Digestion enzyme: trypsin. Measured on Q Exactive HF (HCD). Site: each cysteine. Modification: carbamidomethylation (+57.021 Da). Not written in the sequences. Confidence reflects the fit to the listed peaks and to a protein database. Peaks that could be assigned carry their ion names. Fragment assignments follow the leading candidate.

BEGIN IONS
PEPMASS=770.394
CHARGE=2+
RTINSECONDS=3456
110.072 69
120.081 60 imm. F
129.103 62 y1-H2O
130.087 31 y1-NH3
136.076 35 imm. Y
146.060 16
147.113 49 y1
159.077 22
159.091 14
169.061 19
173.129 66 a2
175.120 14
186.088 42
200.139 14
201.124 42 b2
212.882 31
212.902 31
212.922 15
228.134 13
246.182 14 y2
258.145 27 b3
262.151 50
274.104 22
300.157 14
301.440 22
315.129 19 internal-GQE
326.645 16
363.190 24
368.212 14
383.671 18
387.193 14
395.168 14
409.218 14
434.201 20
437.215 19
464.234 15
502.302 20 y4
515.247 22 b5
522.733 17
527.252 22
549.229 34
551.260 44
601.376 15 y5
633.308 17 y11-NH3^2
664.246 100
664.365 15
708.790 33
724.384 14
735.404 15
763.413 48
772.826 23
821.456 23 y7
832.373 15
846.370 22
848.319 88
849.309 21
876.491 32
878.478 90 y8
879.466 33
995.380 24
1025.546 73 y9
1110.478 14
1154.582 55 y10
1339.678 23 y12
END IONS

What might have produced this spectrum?
1. SLGQEFGGYVQQVK | 0.99

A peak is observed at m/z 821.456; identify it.
Ion: y7. m/z: 821.456. Corresponds to the last 7 residues (GYVQQVK), charge 1+.

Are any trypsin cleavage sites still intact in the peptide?
Count: 0.

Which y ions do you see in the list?
y1, y2, y4, y5, y7, y8, y9, y10 and y12.

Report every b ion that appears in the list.
b2, b3 and b5.